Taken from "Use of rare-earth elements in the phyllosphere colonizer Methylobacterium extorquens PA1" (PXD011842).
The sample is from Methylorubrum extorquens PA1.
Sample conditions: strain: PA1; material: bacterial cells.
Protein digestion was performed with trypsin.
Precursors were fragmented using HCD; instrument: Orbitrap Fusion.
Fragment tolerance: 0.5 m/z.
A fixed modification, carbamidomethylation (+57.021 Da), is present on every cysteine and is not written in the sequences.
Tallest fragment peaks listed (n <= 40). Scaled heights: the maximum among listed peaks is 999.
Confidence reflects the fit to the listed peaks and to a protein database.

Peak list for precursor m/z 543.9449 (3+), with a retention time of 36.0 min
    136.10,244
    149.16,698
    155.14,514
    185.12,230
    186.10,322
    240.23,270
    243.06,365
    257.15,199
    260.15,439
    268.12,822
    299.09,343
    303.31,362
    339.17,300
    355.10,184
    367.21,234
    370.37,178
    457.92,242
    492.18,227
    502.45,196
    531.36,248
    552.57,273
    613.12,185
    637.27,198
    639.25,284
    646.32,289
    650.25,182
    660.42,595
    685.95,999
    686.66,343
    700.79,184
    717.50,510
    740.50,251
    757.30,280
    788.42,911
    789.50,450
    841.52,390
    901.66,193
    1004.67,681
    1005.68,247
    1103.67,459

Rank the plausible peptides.
MQPGIVYTTFHHAK
Est. probability: 0.99

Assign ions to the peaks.
136.10: imm Y; 260.15: b2; 457.92: y12^3; 552.57: y9^2; 637.27: y11^2; 685.95: y12^2; 740.50: y6; 841.52: y7; 1004.67: y8; 1005.68: y8+i; 1103.67: y9

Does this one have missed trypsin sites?
The peptide contains none.